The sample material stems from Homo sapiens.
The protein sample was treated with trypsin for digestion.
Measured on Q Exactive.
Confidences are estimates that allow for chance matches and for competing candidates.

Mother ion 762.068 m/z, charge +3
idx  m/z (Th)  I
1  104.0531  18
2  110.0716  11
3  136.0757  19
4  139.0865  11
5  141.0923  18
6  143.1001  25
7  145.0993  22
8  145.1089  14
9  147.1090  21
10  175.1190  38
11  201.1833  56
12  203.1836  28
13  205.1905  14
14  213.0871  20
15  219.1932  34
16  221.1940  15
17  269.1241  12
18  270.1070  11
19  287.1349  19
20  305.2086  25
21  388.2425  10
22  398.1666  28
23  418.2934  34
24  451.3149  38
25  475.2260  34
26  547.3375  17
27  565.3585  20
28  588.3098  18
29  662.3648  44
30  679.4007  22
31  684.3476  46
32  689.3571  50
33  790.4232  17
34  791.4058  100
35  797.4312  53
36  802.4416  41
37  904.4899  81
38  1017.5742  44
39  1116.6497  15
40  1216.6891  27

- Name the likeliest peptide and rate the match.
  1) (+304.21)-LEDEILVMDDQNNK(+304.21): 99%

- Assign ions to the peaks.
  m/z 451.3149: y_1
m/z 565.3585: y_2
m/z 679.4007: y_3
m/z 418.2934: b_1
m/z 547.3375: b_2
m/z 662.3648: b_3
m/z 791.4058: b_4
m/z 904.4899: b_5
m/z 1017.5742: b_6
m/z 1116.6497: b_7
m/z 104.0531: imm. M